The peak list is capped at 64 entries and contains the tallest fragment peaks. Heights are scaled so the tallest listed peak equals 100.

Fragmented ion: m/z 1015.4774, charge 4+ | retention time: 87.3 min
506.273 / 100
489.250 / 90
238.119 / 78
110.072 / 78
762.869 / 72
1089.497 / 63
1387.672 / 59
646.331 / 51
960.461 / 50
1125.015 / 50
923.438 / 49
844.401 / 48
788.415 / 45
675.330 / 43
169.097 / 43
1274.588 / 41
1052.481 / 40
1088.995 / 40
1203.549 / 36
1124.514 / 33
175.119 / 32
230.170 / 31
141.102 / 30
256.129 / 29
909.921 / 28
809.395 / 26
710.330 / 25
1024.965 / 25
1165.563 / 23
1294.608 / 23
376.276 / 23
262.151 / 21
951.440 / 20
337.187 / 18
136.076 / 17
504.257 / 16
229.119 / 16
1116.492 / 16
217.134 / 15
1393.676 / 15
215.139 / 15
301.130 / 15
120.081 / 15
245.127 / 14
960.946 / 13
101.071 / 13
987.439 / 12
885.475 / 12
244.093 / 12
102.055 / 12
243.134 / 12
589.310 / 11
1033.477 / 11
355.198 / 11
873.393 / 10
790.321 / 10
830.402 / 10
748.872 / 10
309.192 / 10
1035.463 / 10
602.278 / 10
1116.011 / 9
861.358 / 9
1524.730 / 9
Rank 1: [TMT6plex]-GSDWLGDQDAIHYMTEQAPASVVELENYGM[Oxidation]PFSR
Estimated confidence: 99%
Also possible: n/a
Mods: a TMT 6/10/11-plex tag on the N-terminus and oxidation on M30; Error: +3.4 ppm; Bond coverage: 19 of 33; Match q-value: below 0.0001; Protein: Succinate dehydrogenase [ubiquinone] flavoprotein subunit, mitochondrial (Sdha, Q8K2B3); Protein positions: 129-162; Species: Mus musculus; Order taken from the database: G1-D3, G6-D7, Q8-D9, T15-E16, P19-E26, G29-M30, P31-F32
Assignments: {"101.07": "imm. Q", "102.06": "imm. E", "110.07": "imm. H", "120.08": "imm. F", "136.08": "imm. Y", "141.10": "int AP-CO", "169.10": "int AP", "175.12": "y1", "215.14": "int EL-CO", "229.12": "int VE", "230.17": "intact tag", "238.12": "int PAS-H2O", "243.13": "int EL", "244.09": "int DQ", "245.13": "y2-NH3", "256.13": "int PAS", "262.15": "y2", "301.13": "int HY", "355.20": "int PASV", "489.25": "b3", "506.27": "y4", "589.31": "y5-CH4SO", "646.33": "y6-CH4SO", "675.33": "b4", "710.33": "y6", "762.87": "b12++", "788.42": "b5", "809.40": "y7-CH4SO", "844.40": "b13++", "873.39": "y7", "909.92": "b14++", "923.44": "y8-CH4SO", "951.44": "b15-H2O++", "960.46": "b7", "987.44": "y8", "1024.97": "b16++", "1052.48": "y9-CH4SO", "1089.00": "b17++", "1089.50": "b17++ M+1", "1116.01": "b18-NH3++", "1124.51": "b18++", "1125.02": "b18++ M+1", "1165.56": "y10-CH4SO", "1203.55": "b9", "1274.59": "b10", "1294.61": "y11-CH4SO", "1387.67": "b11", "1393.68": "y12-CH4SO", "1524.73": "b12"}

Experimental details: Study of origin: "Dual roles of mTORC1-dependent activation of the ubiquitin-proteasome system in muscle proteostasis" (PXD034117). The biological source of the sample is Mus musculus. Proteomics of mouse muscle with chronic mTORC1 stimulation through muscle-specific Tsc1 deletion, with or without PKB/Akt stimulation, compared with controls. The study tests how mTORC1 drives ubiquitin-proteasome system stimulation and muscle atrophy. The sample: material: skeletal muscle. Protease for the digest: trypsin. The instrument was Q Exactive HF.